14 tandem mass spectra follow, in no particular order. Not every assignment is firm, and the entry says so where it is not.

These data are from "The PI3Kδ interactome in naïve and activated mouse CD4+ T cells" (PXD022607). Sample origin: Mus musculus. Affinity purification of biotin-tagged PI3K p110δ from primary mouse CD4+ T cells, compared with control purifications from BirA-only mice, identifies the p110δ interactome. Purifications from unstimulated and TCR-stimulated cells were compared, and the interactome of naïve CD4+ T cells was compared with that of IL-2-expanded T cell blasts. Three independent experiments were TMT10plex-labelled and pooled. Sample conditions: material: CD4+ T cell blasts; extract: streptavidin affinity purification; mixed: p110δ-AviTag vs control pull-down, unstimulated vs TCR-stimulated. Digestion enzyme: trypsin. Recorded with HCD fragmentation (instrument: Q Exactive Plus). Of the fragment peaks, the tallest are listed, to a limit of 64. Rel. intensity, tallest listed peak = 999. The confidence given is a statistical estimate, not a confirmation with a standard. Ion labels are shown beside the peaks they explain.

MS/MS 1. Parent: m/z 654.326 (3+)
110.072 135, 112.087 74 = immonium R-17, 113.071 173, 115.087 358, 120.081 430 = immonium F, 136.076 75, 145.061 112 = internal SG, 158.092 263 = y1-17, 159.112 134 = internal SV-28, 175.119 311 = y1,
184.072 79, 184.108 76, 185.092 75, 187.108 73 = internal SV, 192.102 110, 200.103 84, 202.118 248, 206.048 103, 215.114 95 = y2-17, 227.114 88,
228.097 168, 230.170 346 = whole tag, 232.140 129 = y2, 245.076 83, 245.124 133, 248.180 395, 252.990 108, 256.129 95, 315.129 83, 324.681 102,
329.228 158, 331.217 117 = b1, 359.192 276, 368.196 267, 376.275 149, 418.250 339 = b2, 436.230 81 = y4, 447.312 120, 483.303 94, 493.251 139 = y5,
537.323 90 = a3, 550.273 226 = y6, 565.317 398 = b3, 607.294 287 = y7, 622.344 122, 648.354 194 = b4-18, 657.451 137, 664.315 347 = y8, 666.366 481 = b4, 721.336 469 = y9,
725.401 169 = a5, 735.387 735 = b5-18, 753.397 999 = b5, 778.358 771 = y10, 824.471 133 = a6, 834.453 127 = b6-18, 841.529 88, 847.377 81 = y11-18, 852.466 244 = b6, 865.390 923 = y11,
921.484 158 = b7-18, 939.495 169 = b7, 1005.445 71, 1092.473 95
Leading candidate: (+229.16)-TSFTSVSRSGGGGGGGFGR via the M+1 peak
P(correct): 90%
PTMs: a TMT 6/10/11-plex tag on the N-terminus
Elemental formula: C79[13C]4H131N26[15N]O28
Precursor neutral mass: 1959.956 Da (M+1 peak)
Order taken from the database: G16-F17

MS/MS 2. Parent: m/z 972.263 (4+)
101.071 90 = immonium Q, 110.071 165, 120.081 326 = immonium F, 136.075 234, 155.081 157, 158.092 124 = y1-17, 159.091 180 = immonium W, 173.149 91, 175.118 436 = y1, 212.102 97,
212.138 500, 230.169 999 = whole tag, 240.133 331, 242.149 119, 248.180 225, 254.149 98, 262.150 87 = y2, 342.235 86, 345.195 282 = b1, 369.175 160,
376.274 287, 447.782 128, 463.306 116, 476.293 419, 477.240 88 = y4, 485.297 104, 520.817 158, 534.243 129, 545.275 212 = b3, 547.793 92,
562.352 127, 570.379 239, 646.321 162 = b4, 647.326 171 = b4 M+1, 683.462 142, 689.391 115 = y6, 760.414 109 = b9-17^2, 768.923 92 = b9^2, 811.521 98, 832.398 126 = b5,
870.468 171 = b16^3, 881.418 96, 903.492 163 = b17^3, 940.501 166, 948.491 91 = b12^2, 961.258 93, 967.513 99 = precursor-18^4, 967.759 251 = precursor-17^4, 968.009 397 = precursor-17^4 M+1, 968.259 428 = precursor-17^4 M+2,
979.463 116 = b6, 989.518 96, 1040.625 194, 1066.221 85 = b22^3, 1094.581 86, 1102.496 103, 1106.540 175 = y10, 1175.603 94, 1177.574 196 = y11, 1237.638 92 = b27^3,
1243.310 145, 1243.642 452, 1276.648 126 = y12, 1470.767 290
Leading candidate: (+229.16)-DAETWFLSK(+229.16)TEELNK(+229.16)EVASNSELVQSSR via the M+1 peak
P(correct): 70%
Other candidates: (+229.16)-DAETWFLSK(+229.16)TEELN(+0.98)K(+229.16)EVASNSELVQSSR 20%
The extra dalton could be deamidation or an isotope peak.
Precursor neutral mass: 3885.023 Da (M+1 peak)

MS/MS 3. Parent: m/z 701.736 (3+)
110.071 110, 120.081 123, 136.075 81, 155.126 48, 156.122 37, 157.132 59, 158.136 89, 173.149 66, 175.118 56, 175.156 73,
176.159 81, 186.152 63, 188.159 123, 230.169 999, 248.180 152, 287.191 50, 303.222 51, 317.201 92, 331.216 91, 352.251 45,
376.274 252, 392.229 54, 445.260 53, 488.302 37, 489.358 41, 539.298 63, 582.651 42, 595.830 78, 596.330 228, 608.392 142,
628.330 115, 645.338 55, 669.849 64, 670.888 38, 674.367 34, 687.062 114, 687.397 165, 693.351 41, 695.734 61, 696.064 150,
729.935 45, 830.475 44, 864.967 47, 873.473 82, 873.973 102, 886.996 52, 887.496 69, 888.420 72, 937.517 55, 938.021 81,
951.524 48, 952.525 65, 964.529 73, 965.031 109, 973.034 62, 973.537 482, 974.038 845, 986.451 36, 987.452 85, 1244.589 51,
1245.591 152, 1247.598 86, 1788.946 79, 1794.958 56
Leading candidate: no peptide assigned
Precursor neutral mass: 2102.186 Da

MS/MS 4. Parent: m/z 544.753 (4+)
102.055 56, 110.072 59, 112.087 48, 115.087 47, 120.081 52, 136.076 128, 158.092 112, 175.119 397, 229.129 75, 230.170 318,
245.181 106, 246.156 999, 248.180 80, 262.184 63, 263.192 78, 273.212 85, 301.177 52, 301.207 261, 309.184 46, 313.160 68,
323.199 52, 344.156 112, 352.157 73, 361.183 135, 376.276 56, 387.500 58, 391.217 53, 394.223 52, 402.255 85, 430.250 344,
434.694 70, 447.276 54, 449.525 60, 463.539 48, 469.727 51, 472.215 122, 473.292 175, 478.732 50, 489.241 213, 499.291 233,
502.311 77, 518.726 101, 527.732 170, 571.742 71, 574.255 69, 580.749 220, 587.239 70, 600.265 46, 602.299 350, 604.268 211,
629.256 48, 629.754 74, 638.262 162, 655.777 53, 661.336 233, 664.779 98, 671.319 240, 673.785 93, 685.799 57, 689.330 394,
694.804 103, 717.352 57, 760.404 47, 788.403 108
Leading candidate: no reliable match
Precursor neutral mass: 2174.983 Da

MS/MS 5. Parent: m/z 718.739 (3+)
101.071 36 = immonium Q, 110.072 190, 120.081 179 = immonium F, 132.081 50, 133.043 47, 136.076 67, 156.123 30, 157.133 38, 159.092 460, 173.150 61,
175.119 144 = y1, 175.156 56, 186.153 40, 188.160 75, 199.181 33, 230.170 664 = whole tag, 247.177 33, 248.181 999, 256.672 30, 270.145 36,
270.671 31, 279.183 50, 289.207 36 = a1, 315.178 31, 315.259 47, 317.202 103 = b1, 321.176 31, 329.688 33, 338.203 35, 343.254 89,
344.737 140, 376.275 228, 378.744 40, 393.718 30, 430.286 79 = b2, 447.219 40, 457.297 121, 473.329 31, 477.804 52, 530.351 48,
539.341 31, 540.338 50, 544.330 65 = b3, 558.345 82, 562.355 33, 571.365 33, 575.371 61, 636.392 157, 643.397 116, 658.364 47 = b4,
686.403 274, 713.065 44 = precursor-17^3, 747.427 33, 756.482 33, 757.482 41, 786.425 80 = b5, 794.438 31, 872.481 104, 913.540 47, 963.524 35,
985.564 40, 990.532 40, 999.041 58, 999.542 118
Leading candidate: (+229.16)-SLNNQFASFID(+57.02)K(+229.16)VR
P(correct): 25%
Precursor neutral mass: 2153.195 Da

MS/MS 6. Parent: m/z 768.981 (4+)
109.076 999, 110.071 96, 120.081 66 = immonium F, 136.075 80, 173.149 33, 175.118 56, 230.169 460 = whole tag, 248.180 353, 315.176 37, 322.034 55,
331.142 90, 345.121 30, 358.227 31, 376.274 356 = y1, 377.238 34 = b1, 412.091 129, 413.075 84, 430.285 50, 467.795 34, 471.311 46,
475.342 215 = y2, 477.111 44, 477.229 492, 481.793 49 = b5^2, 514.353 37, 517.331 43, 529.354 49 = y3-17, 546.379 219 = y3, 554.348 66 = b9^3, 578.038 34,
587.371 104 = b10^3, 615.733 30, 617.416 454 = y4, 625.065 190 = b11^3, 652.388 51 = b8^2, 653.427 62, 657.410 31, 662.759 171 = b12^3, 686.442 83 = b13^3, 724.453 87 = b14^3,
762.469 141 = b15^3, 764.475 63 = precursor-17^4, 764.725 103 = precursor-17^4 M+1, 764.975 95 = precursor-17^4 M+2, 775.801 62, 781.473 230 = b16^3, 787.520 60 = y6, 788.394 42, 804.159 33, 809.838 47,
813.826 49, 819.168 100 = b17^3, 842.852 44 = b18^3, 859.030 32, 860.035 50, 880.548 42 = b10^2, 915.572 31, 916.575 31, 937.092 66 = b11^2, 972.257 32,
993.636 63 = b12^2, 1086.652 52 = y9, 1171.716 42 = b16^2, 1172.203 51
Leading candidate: (+229.16)-FGGNK(+229.16)VIEK(+229.16)VLIANNGIAAVK(+229.16) via the M+1 peak
P(correct): 95%
PTMs: a TMT 6/10/11-plex tag on the N-terminus, a TMT 6/10/11-plex tag on K5, a TMT 6/10/11-plex tag on K9 and a TMT 6/10/11-plex tag on K21
Elemental formula: C130[13C]16H247N31[15N]4O35
Precursor neutral mass: 3071.895 Da (M+1 peak)
Order taken from the database: G2-K5, V6-E8

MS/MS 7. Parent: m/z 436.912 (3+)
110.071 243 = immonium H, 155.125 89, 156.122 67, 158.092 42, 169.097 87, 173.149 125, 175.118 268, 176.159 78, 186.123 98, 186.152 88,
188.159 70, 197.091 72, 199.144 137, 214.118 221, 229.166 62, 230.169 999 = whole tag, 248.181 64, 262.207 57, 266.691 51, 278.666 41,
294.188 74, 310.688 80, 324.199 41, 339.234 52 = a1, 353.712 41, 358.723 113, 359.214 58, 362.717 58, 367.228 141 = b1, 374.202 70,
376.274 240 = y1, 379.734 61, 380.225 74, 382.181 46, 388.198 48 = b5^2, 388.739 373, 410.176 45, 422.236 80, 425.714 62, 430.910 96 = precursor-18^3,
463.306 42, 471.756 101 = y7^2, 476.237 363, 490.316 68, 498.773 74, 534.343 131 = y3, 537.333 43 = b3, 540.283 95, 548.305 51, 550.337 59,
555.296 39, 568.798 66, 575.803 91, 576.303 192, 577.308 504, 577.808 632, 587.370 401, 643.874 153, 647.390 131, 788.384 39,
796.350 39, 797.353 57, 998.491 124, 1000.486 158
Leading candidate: (+229.16)-HAVSEGTK(+229.16) + a sodium ion in place of a proton (+21.982 Da) (site open)
P(correct): 30%
Precursor neutral mass: 1307.714 Da

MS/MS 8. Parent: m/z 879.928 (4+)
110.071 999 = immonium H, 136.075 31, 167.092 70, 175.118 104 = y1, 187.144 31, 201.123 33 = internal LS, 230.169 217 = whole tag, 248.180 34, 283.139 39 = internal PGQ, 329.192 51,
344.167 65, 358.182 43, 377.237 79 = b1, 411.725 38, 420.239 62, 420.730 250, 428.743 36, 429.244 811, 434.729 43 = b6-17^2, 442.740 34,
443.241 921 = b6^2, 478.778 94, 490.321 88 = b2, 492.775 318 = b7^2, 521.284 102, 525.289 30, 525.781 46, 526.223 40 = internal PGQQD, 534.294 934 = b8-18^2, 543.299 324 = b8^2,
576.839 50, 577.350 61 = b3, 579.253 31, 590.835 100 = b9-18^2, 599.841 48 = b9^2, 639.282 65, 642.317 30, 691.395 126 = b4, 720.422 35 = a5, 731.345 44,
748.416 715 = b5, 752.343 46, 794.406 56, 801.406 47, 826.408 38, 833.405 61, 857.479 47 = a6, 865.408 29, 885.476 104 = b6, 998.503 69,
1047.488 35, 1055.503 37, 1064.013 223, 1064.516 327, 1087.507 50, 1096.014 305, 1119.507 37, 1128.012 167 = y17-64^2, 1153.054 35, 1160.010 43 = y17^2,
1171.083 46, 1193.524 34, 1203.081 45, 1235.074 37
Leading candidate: (+229.16)-FLSNGHVTIPGQQDK(+229.16)DM(+15.99)FQETM(+31.99)EAMR
P(correct): 15%
Other candidates: (+229.16)-FLSNGHVTIPGQQDK(+229.16)DM(+15.99)FQETMEAM(+31.99)R 10%; (+229.16)-FLSNGHVTIPGQQDK(+229.16)DMFQETM(+31.99)EAM(+15.99)R 10%
The site of the modification is ambiguous.
Precursor neutral mass: 3515.683 Da

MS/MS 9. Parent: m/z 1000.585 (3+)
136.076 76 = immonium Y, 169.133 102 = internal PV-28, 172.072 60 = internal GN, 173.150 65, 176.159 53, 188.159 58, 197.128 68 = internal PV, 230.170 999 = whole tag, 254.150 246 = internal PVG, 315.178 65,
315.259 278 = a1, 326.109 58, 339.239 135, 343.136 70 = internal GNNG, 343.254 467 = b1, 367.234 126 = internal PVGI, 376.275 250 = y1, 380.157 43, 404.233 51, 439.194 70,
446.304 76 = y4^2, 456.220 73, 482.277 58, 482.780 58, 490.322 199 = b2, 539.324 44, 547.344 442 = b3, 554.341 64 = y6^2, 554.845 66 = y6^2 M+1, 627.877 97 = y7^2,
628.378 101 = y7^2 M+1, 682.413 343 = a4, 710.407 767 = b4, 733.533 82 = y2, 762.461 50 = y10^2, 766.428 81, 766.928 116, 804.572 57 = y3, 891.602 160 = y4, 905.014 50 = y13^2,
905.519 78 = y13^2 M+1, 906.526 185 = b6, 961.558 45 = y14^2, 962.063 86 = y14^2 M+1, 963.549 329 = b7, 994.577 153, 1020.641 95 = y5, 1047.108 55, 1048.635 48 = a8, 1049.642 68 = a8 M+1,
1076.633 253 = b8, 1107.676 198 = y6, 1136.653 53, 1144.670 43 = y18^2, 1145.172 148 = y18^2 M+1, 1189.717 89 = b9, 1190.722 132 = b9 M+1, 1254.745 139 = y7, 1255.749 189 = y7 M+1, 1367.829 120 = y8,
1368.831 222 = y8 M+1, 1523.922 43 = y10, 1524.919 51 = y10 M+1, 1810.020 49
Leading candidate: (+229.16)-IFGYPVGIIGNNGVLFSESAK(+229.16)K(+229.16) via the M+2 peak
P(correct): 95%
PTMs: a TMT 6/10/11-plex tag on the N-terminus, a TMT 6/10/11-plex tag on K21 and a TMT 6/10/11-plex tag on K22
Elemental formula: C132[13C]12H228N29[15N]3O36
Precursor neutral mass: 2998.733 Da (M+2 peak)
Order taken from the database: P5-V6, G10-N12, G13-V14

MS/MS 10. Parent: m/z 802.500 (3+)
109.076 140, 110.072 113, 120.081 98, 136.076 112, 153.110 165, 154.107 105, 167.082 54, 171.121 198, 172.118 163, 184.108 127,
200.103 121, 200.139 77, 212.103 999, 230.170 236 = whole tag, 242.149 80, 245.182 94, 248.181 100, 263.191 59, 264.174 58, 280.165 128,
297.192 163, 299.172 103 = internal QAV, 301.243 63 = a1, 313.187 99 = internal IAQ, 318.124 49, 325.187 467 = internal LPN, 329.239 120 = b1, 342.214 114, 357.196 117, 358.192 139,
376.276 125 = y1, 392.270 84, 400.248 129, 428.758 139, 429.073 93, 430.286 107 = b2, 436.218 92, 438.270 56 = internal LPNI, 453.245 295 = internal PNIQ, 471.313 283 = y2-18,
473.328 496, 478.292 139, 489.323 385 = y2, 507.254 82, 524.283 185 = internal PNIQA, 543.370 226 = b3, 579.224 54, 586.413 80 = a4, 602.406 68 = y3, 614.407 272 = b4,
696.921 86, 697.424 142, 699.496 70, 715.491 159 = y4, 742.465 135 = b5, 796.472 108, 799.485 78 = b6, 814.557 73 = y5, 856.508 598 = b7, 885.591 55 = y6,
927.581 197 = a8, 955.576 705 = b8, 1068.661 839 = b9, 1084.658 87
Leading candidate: (+229.16)-VTIAQGGVLPNIQAVLLP(+15.99)K(+229.16)
P(correct): 75%
Precursor neutral mass: 2404.478 Da

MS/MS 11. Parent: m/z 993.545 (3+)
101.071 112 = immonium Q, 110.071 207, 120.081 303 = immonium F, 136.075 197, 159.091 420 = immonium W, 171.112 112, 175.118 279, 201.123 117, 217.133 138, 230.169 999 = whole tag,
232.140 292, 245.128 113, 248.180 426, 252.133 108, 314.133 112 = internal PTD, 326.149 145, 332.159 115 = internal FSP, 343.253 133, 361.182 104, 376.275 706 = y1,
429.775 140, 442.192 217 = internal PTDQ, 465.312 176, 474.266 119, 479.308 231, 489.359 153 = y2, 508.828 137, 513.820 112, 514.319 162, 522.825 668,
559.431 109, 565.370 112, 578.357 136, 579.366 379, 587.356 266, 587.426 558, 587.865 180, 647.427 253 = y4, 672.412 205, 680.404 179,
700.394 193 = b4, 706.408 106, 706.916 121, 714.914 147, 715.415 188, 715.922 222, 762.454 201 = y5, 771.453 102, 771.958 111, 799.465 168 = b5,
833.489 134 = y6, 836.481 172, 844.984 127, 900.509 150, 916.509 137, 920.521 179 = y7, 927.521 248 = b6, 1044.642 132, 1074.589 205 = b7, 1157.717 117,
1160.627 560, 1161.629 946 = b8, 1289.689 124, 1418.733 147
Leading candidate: (+229.16)-GLWNVQFSPTDQVLATASADGTIK(+229.16) via the M+1 peak
P(correct): 85%
PTMs: a TMT 6/10/11-plex tag on the N-terminus and a TMT 6/10/11-plex tag on K24
Elemental formula: C128[13C]8H215N31[15N]2O41
Precursor neutral mass: 2977.613 Da (M+1 peak)
Order taken from the database: G1-N4, P9-A17, G21-T22

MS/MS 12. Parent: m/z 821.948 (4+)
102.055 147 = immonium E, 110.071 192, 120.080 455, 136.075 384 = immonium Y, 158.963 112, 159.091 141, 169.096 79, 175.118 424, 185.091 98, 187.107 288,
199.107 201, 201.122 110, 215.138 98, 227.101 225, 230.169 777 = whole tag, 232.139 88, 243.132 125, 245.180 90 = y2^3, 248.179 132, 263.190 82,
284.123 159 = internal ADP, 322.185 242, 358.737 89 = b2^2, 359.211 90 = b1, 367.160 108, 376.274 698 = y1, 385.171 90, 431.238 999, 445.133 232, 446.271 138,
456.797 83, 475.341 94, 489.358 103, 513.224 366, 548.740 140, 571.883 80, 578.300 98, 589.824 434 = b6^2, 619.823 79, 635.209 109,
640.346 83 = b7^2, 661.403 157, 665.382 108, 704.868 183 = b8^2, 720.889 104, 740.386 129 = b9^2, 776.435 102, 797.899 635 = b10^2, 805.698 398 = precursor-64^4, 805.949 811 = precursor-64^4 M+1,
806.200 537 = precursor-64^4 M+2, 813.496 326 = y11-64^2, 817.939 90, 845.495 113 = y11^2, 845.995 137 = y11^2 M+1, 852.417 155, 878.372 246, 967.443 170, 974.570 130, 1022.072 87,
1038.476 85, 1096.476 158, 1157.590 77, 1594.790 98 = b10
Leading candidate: (+229.16)-EK(+229.16)PSYDTEADPSEGLM(+15.99)NVLK(+229.16)K(+229.16) via the M+1 peak
P(correct): 65%
Other candidates: (+229.16)-EK(+229.16)PSYDTEADPSEGLM(+15.99)N(+0.98)VLK(+229.16)K(+229.16) 25%
The extra dalton could be deamidation or an isotope peak.
Precursor neutral mass: 3283.763 Da (M+1 peak)

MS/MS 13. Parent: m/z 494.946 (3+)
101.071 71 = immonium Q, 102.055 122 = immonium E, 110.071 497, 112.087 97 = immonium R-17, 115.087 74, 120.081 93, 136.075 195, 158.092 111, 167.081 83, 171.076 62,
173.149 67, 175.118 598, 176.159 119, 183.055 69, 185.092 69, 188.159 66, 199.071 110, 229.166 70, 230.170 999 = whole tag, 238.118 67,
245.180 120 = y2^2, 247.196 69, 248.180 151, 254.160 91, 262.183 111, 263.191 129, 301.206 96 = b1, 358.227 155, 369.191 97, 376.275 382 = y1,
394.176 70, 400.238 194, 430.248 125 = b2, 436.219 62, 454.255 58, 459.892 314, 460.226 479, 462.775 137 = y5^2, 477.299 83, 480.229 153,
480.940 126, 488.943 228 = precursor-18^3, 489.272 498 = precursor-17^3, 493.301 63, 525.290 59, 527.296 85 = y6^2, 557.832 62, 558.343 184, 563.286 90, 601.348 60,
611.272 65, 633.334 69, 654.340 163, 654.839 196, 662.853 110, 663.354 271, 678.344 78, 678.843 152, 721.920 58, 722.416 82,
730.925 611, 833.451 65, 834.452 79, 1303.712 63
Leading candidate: (+229.16)-AEEREQIK(+229.16), carrying a sodium ion in place of a proton (+21.982 Da) at an undetermined site
P(correct): 60%
Precursor neutral mass: 1481.816 Da

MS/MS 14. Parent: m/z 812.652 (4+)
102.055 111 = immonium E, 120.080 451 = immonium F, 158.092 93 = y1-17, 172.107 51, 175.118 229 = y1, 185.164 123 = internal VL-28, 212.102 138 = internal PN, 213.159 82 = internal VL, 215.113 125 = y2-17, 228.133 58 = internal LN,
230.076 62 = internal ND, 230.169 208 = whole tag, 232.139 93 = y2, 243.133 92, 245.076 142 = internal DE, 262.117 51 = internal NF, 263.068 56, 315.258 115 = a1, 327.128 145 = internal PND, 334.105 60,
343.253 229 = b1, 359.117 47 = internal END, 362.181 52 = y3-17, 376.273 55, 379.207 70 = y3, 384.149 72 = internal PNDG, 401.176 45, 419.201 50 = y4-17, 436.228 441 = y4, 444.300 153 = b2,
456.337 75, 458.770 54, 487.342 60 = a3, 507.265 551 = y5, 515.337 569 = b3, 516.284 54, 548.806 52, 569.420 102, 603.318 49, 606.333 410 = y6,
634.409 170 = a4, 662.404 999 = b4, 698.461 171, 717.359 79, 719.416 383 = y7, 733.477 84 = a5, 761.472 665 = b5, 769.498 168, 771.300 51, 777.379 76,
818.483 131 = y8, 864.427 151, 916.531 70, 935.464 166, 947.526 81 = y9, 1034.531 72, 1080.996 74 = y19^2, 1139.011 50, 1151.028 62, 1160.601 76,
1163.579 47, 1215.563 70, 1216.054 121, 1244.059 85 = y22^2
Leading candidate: (+229.16)-ITAFVPNDGC(+57.02)LNFIEENDEVLVAGFGR plus a sodium ion in place of a proton (+21.982 Da), site not determined
P(correct): 90%
Precursor neutral mass: 3246.579 Da